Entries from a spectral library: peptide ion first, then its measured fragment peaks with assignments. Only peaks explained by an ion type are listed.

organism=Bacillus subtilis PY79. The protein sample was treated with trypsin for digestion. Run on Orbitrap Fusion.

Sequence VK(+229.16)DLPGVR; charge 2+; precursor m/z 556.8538
(1112.701 999) = precursor
(572.363 652) = b3
(541.348 537) = y5
(230.171 388) = whole tag
(175.119 196) = y1
(411.236 155) = y4-NH3
(685.447 152) = b4
(428.263 88) = y4
(839.522 87) = b6
(657.452 53) = a4
(457.335 44) = b2
(524.322 44) = y5-NH3
(254.150 41) = internal PGV
(656.375 37) = y6
(1013.634 33) = y7
ID confidence: 99%

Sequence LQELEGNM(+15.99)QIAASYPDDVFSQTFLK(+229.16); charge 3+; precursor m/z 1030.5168
(328.115 999) = internal PDD
(376.277 903) = y1
(489.362 777) = y2
(737.479 619) = y4
(636.430 616) = y3
(952.569 570) = y6
(1099.638 521) = y7
(230.171 388) = whole tag
(136.076 282) = imm. Y
(427.184 241) = internal PDDV
(371.194 228) = b3
(242.151 227) = b2
(865.537 199) = y5
(213.088 163) = internal PD
(931.423 155) = b8
(120.081 154) = imm. F
(848.513 139) = y5-NH3
(934.558 118) = y6-H2O
(1525.811 101) = y11
(1059.480 93) = b9
(212.103 84) = internal QT-H2O
(1042.459 83) = b9-NH3
(491.179 80) = internal YPDD
(1081.620 80) = y7-H2O
(225.124 78) = b2-NH3
(354.167 75) = b3-NH3
(574.253 71) = internal PDDVF
(447.167 71) = internal GNM(+15.99)Q
(276.102 69) = internal M(+15.99)Q
(258.109 67) = internal QE
(484.278 62) = b4
(185.092 61) = internal PD-CO
(230.114 61) = internal QT
(101.071 57) = imm. Q
(613.321 56) = b5
(1198.710 56) = y8
(719.468 54) = y4-H2O
(389.187 54) = internal M(+15.99)QI
(319.108 52) = internal GNM(+15.99)
(867.420 47) = b8-CH4SO
(243.135 47) = internal EL
(847.526 43) = y5-H2O
(767.355 43) = b7-NH3
ID confidence: 99%

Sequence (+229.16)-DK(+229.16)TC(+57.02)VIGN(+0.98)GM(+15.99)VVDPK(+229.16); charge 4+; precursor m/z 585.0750
(1404.763 999) = b9
(473.330 871) = y2
(1175.690 459) = b6
(1062.603 419) = b5
(1232.710 379) = b7
(1347.739 329) = b8
(1551.795 287) = b10
(376.277 281) = y1
(1376.765 251) = a9
(963.537 203) = b4
(1487.798 196) = b10-CH4SO
(1034.608 191) = a5
(230.171 150) = whole tag
(1147.693 82) = a6
(1319.745 47) = a8
(935.541 43) = a4
(1533.779 35) = b10-H2O
(345.198 25) = b1
(1386.751 25) = b9-H2O
(687.426 25) = y4
(570.347 21) = y3-H2O
(803.509 20) = b3
(1622.873 18) = a11
(1650.865 18) = b11
(1586.868 17) = b11-CH4SO
(1523.802 14) = a10
(320.092 13) = internal N(+0.98)GM(+15.99)
ID confidence: 98%

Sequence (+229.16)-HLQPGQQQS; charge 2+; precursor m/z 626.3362
(608.374 999) = b3
(480.314 433) = b2
(367.230 371) = b1
(283.141 200) = internal QPG
(230.171 196) = whole tag
(580.379 172) = a3
(890.508 156) = b6
(762.449 142) = b5
(411.200 116) = internal QPGQ
(217.082 93) = y2-NH3
(101.071 86) = imm. Q
(216.098 84) = y2-H2O
(862.512 81) = a6
(339.235 66) = a1
(344.157 61) = y3-H2O
(644.302 58) = y6
(381.727 55) = b5 2+
(452.320 55) = a2
(257.125 53) = internal QQ
(1018.566 45) = b7
(110.071 37) = imm. H
(186.088 32) = internal GQ
(155.082 32) = internal PG
(345.141 31) = y3-NH3
(539.259 29) = internal PGQQQ
(106.050 23) = y1
ID confidence: 99%